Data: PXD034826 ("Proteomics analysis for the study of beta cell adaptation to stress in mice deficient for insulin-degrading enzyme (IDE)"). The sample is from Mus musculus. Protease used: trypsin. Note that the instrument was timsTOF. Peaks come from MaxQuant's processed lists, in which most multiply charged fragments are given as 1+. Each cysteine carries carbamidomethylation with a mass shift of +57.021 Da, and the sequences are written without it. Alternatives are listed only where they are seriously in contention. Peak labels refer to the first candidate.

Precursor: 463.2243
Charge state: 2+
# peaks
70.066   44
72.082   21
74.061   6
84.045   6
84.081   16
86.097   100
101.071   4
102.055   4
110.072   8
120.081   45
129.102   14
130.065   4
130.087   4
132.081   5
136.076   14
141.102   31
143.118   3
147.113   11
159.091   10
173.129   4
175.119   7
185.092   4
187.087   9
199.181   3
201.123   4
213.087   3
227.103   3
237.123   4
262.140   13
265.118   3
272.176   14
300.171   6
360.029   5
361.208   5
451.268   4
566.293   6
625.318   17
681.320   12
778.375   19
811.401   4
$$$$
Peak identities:
ion	m/z
y1 +R	175.12
y3 +LY	451.27
y4 +D	566.29
y5 +D	681.32
y6 +P	778.38
int PD-CO	185.09
int PD	213.09
P immonium	70.07
L/I immonium	86.10
F immonium	120.08
Y immonium	136.08
Hits:
1) FPDDLYR (99%)
Mods: none; Calculated monoisotopic mass: 924.4341 Da; Bond coverage: 5 of 6